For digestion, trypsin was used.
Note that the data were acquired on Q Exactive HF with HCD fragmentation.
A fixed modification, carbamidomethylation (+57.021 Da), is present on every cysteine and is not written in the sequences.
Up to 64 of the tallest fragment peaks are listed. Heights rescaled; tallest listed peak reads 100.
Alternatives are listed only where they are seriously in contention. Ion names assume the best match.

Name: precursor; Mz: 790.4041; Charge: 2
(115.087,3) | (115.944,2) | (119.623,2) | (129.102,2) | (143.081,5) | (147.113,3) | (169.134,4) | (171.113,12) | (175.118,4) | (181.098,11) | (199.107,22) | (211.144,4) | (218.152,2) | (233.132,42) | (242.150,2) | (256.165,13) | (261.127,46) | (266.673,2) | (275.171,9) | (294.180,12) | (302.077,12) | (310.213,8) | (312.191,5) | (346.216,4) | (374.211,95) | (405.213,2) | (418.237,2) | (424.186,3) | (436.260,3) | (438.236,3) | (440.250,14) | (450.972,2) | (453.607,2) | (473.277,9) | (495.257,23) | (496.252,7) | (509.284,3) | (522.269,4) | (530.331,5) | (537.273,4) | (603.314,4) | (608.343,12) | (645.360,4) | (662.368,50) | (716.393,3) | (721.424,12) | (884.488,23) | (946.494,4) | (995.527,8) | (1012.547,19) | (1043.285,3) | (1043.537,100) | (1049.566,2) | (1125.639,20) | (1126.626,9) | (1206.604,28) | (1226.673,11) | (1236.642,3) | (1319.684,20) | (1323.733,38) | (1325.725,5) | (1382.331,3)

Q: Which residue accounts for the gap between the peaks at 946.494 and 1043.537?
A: The interval measures 97.043 and matches proline (P), residue mass 97.053.

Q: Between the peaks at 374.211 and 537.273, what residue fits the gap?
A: Spacing 163.062 -> tyrosine (Y), residue mass 163.063.

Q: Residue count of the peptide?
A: Residues: 13.

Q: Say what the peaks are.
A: y1 +R = 175.118, y4 +LLE = 530.331, y5 +D = 645.360, y8 +SVD = 946.494, y9 +P = 1043.537, y9²⁺ = 522.269, y10 +Y = 1206.604, y11 +L = 1319.684, b2 +M[+15.9949]I = 261.127, b3 +L = 374.211, b4 +Y = 537.273, b3-CH4SO = 310.213, b4-CH4SO = 473.277, a2 = 233.132, a3 = 346.216

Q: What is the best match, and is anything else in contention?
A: M[+15.9949]ILYPSVDDLLER
Reliability: 0.99
Next best: none in contention

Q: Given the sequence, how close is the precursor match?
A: m/z (calc) = 790.4054; error = -1.7 ppm.

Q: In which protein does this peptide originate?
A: DNA-directed RNA polymerase subunit omega (rpoZ, A0A3Q8CM67, Liquorilactobacillus hordei), residues 1 to 13.

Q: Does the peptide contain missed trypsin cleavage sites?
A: There are none.